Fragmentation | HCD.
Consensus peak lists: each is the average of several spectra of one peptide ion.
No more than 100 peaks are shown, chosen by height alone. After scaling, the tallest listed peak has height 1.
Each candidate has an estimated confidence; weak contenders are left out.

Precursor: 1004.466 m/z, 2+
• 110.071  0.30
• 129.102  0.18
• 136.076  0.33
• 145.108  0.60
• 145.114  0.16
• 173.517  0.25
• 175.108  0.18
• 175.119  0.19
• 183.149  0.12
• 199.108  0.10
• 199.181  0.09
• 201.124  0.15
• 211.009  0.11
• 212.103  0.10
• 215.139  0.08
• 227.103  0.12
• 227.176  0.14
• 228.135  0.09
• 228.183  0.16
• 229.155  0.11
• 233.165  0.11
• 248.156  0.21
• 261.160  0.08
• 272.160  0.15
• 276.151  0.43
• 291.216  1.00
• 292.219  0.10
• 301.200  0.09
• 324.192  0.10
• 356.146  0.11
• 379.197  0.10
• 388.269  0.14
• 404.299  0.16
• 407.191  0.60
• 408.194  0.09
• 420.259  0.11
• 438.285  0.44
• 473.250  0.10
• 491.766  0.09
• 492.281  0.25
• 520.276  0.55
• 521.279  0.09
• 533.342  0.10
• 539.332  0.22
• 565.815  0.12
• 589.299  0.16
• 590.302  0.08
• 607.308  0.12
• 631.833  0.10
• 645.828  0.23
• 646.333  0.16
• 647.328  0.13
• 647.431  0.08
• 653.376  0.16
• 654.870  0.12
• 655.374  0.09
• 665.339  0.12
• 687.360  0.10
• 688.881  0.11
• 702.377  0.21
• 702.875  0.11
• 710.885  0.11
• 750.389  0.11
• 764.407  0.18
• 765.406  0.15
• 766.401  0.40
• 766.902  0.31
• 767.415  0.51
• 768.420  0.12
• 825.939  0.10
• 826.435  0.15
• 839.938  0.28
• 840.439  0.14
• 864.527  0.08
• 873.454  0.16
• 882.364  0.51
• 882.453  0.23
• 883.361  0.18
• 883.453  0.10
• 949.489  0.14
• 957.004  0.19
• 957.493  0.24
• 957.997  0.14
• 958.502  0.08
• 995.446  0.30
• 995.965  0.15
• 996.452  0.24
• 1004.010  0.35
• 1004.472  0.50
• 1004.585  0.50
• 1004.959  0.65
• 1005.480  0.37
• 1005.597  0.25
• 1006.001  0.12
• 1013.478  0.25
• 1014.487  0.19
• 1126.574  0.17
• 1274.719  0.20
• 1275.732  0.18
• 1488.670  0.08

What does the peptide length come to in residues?
Length: 14 residues.

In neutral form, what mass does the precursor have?
The neutral mass is 2006.917 Da, from (m/z − 1.00728) × 2.

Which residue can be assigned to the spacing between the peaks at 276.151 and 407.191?
The step is 131.040; methionine (M) has residue mass 131.040 and matches it.

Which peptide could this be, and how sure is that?
(itraq4)-MMLSC(cam)DIMDNNTFK(itraq4), 0.99

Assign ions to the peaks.
intact tag = 145.11 | a1 = 248.16 | b1 = 276.15 | y1 = 291.22 | y1 iso1 = 292.22 | a2 = 379.20 | b2 = 407.19 | b2 iso1 = 408.19 | y2 = 438.29 | a3 = 492.28 | b3 = 520.28 | b3 iso1 = 521.28 | y3 = 539.33 | b4-H2O = 589.30 | b4-H2O iso1 = 590.30 | b4 = 607.31 | y4 = 653.38 | y5-NH3 = 750.39 | y5 = 767.42 | y5 iso1 = 768.42 | b6 = 882.36 | y6 = 882.45 | b6 iso1 = 883.36 | y6 iso1 = 883.45 | b7 = 995.45 | precursor-NH3^2+ = 995.97 | precursor-NH3^2+ iso1 = 996.45 | precursor^2+ = 1004.47 | precursor^2+ iso1 = 1004.96 | y7 = 1013.48 | y7 iso1 = 1014.49 | y8 = 1126.57 | y11 = 1488.67